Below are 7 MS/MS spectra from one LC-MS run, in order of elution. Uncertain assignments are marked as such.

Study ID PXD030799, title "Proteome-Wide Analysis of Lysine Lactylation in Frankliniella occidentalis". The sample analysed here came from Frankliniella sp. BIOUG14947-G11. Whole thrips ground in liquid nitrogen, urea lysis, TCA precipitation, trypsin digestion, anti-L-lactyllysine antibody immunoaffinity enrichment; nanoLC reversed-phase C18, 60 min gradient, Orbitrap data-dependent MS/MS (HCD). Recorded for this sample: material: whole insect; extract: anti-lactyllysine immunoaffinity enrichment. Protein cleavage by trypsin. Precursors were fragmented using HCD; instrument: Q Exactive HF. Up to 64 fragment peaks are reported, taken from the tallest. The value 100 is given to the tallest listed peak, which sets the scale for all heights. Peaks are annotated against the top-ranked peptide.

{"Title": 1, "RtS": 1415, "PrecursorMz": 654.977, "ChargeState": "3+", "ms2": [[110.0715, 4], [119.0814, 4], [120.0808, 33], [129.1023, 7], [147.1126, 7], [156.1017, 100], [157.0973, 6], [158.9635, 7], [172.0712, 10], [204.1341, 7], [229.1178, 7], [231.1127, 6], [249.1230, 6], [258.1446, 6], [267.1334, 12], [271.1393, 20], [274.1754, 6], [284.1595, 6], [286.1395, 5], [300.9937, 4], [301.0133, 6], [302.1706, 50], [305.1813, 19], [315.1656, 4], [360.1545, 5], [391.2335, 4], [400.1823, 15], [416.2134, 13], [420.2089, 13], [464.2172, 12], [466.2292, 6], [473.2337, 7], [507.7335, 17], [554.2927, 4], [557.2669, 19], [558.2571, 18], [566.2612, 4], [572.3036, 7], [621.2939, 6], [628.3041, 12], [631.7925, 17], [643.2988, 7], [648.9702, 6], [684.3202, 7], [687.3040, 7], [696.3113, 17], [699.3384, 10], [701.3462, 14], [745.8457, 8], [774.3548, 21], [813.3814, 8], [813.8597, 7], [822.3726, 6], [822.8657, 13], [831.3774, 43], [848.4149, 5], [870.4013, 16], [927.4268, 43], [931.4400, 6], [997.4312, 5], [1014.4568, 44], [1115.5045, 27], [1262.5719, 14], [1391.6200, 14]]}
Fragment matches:
302.17 → b2
1014.46 → y11
831.38 → y17^2+
927.43 → y10
120.08 → F immonium
1115.50 → y12
774.35 → y16^2+
271.14 → internal NGV
557.27 → y5
305.18 → y3
558.26 → y12^2+
507.73 → y11^2+
631.79 → y13^2+
696.31 → y14^2+
870.40 → y9
400.18 → internal NGVE
1391.62 → y14
701.35 → b6
1262.57 → y13
822.87 → y17-NH3^2+
416.21 → b3
420.21 → y4
628.30 → y6
464.22 → y10^2+
172.07 → internal NG
699.34 → y7
813.38 → y8
745.85 → y15^2+
473.23 → b4
129.10 → y1-H2O
229.12 → internal VE
204.13 → y2
147.11 → y1
572.30 → b5
684.32 → b6-NH3
687.30 → y14-H2O^2+
621.29 → y18^3+
648.97 → precursor-H2O^3+
274.18 → a2
931.44 → y18^2+
284.16 → b2-H2O
249.12 → internal FT
466.23 → b8-H2O^2+
157.10 → internal GV
231.11 → internal FT-H2O
822.37 → y17-H2O^2+
848.41 → b7
286.14 → internal GVE
997.43 → y11-NH3
110.07 → H immonium
554.29 → b5-H2O
315.17 → internal K[Lactyl]N
Suggested sequence: TK[Lactyl]NGVEFTSGGNAAHDTGK
ID confidence: 90%
Not ruled out: n/a
Chemical formula: C81H127N25O32 | Matched intensity: 81%

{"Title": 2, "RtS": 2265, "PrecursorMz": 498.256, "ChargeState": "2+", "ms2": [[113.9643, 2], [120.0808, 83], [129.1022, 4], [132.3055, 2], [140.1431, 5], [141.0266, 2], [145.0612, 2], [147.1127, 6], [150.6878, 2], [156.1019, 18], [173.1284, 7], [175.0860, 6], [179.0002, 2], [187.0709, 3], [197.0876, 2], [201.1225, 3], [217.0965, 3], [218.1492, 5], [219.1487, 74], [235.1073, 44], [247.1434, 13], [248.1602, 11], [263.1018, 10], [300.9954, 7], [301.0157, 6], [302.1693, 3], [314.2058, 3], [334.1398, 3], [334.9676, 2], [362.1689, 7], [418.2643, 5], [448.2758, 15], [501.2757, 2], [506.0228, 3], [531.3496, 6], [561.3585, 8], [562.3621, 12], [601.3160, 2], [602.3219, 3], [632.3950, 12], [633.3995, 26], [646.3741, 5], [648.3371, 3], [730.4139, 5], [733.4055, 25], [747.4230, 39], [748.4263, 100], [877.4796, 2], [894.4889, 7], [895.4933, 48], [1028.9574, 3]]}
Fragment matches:
120.08 → F immonium
235.11 → a2
733.41 → y6
263.10 → b2
531.35 → y4
147.11 → y1
418.26 → y3
646.37 → y5
218.15 → y2
129.10 → y1-H2O
201.12 → y2-NH3
Suggested sequence: DFSDIK[Lactyl]AK
ID confidence: 75%
Not ruled out: n/a

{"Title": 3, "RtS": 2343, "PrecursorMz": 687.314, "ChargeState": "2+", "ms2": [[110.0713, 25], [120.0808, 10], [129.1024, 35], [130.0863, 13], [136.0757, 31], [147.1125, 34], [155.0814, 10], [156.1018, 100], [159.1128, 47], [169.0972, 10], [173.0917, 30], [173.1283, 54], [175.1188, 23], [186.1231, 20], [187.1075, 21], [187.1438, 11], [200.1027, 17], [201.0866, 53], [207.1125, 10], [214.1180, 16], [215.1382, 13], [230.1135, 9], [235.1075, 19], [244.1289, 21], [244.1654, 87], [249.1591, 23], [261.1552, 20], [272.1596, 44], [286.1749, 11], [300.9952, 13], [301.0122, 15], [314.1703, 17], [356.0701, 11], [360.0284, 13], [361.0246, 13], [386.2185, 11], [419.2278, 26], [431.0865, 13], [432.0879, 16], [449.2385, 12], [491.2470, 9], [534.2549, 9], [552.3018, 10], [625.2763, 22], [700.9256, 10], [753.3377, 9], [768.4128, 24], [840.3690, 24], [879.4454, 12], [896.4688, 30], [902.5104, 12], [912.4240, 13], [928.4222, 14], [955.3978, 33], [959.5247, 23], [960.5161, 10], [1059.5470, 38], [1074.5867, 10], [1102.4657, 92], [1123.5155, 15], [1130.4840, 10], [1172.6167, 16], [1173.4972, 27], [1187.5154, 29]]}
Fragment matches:
1102.47 → y9
244.17 → a2
173.13 → a1
272.16 → b2
129.10 → y1-H2O
147.11 → y1
955.40 → y8
1173.50 → y10
419.23 → b3
840.37 → y7
244.13 → y2-NH3
261.16 → y2
130.09 → y1-NH3
120.08 → F immonium
534.25 → b4
753.34 → y6
491.25 → y4
Suggested sequence: K[Lactyl]AFDSFDTENK
ID confidence: 90%
Not ruled out: n/a
Chemical formula: C60H88N14O23 | Matched intensity: 37% | Protein: Troponin C, isoallergen Bla g 6.0101-like isoform X1 (LOC113206734, A0A9C6WYT9)

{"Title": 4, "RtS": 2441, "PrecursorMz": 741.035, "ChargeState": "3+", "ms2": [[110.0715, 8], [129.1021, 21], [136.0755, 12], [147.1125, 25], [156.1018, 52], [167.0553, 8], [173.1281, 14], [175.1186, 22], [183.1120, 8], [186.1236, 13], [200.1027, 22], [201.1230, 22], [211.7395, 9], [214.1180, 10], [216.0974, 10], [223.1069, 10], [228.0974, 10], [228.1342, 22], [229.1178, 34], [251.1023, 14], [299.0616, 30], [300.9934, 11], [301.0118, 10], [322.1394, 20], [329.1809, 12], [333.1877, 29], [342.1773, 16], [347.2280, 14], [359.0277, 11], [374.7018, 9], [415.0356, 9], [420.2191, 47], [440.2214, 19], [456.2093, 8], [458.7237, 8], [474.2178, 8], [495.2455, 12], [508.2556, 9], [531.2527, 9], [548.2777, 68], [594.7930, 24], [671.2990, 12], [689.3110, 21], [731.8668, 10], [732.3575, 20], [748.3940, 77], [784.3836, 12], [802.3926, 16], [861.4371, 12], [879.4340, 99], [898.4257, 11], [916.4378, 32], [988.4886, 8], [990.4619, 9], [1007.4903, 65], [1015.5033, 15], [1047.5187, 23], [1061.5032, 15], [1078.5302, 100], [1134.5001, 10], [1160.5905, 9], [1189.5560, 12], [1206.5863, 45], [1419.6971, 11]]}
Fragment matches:
1078.53 → y9
879.43 → y7
748.39 → y6
548.28 → y5
1007.49 → y8
420.22 → y4
1206.59 → y10
229.12 → b2
916.44 → b9
333.19 → y3
594.79 → y10-H2O^2+
200.10 → internal QA
228.13 → internal IN
175.12 → y1
201.12 → a2
689.31 → b7
440.22 → y7^2+
802.39 → b8
342.18 → internal NVQ
1061.50 → y9-NH3
1015.50 → b10
186.12 → internal NV-CO
1189.56 → y10-NH3
671.30 → b7-H2O
495.25 → y8-H2O^2+
784.38 → b8-H2O
329.18 → internal K[Lactyl]Q
898.43 → b9-H2O
1419.70 → y12
216.10 → internal SQ
214.12 → internal NV
531.25 → y5-NH3
990.46 → y8-NH3
374.70 → y6^2+
456.21 → b5-H2O
474.22 → b5
Suggested sequence: LDSSASQINVQAQMK[Lactyl]QSSAR
ID confidence: 90%
Not ruled out: n/a
Chemical formula: C89H153N29O35S | Matched intensity: 70% | Protein: Vitellogenin-1 (LOC113202497, A0A6J1RUH2)

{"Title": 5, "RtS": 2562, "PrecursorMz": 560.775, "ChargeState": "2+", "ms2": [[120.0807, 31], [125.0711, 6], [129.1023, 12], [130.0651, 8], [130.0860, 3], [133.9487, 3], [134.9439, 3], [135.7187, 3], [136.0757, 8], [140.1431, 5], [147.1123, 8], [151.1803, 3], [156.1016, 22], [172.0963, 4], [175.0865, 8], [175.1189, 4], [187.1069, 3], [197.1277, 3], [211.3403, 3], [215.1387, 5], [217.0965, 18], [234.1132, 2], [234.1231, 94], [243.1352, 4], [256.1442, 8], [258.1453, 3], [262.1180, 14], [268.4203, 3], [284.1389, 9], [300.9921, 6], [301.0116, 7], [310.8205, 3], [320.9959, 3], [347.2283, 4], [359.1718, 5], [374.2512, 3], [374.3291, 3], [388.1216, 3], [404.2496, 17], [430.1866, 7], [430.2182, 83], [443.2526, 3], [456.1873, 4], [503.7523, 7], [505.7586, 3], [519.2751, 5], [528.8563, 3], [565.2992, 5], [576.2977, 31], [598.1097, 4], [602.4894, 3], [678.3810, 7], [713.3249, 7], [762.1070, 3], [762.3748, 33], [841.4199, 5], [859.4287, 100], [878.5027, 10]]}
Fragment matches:
859.43 → y7
234.12 → a2
430.22 → y7^2+
762.37 → y6
576.30 → y5
120.08 → F immonium
404.25 → y3
262.12 → b2
129.10 → y1-H2O
284.14 → internal PW
147.11 → y1
256.14 → internal PW-CO
713.32 → internal PWGDGK[Lactyl]
503.75 → y8^2+
359.17 → b3
519.28 → y4
841.42 → y7-H2O
456.19 → internal PWGD
347.23 → y2
258.15 → internal GK[Lactyl]
130.09 → y1-NH3
Suggested sequence: NFPWGDGK[Lactyl]K
ID confidence: 90%
Not ruled out: n/a
Chemical formula: C52H73N13O15 | Matched intensity: 71% | Protein: Cytochrome c oxidase subunit (LOC113202241, A0A6J1RUY0)

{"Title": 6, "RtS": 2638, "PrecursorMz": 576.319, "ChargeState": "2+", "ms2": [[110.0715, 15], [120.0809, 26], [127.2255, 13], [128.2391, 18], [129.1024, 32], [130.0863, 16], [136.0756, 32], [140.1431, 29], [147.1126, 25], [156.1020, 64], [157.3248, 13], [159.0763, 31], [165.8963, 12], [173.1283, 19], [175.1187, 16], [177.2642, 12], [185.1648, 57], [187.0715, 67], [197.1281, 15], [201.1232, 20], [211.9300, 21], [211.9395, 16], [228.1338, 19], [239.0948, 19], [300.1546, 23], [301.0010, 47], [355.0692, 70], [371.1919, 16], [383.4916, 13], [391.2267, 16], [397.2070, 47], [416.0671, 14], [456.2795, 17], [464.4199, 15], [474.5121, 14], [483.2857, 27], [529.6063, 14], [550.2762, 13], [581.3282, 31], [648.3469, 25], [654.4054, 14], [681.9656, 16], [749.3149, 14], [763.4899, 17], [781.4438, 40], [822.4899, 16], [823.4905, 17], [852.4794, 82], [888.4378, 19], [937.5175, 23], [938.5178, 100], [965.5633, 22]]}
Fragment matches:
852.48 → y7
187.07 → b2
397.21 → y3
781.44 → y6
129.10 → y1-H2O
136.08 → Y immonium
581.33 → y5
159.08 → a2
483.29 → y8^2+
147.11 → y1
300.15 → b3
965.56 → y8
456.28 → internal ALAK[Lactyl]
371.19 → b4
130.09 → y1-NH3
391.23 → y6^2+
Suggested sequence: DALAK[Lactyl]AIYSK
ID confidence: 90%
Not ruled out: n/a
Chemical formula: C52H86N12O17 | Matched intensity: 38% | Protein: Myosin heavy chain 95F (LOC113209481, A0A6J1SPG3)

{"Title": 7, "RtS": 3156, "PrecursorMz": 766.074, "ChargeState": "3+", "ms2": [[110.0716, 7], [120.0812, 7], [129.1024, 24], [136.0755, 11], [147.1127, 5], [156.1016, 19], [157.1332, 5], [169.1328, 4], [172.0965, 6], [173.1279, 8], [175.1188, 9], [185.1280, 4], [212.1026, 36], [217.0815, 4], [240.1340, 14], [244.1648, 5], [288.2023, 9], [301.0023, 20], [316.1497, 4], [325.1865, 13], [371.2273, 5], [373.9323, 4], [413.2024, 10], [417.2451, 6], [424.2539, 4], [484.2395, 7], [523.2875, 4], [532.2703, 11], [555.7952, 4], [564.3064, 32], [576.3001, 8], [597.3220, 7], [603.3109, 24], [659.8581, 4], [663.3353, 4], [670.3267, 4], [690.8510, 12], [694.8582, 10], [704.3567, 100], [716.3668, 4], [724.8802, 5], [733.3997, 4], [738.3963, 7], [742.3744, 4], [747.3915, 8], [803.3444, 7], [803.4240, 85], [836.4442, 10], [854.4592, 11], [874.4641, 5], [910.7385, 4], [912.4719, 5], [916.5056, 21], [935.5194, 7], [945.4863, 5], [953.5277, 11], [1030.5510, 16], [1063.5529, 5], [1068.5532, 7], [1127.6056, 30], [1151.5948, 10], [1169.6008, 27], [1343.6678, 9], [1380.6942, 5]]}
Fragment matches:
704.36 → y6
803.42 → y7
212.10 → internal PN
564.31 → y10^2+
1127.61 → y10
1169.60 → b10
603.31 → y5
916.51 → y8
1030.55 → y9
240.13 → b2-H2O
325.19 → internal PNI
690.85 → b12^2+
532.27 → y4
854.46 → b7
953.53 → b8
836.44 → b7-H2O
413.20 → internal PDK[Lactyl]
1151.59 → b10-H2O
1343.67 → y12
175.12 → y1
288.20 → y2
747.39 → b13^2+
576.30 → b10-H2O^2+
597.32 → internal PDK[Lactyl]AL
484.24 → internal PDK[Lactyl]A
738.40 → b13-H2O^2+
935.52 → b8-H2O
1068.55 → b9
417.25 → y3
874.46 → b16-NH3^2+
1380.69 → b12
157.13 → internal AL-CO
663.34 → y12-H2O^2+
316.15 → internal DK[Lactyl]
185.13 → internal AL
424.25 → internal PNIV
217.08 → internal DT
555.80 → y10-NH3^2+
Suggested sequence: EKPDK[Lactyl]ALVDTPNIVTADELR
ID confidence: 85%
Not ruled out: n/a
Chemical formula: C99H166N26O36 | Matched intensity: 76% | Protein: Uncharacterized protein LOC113205622 (LOC113205622, A0A6J1SEP5)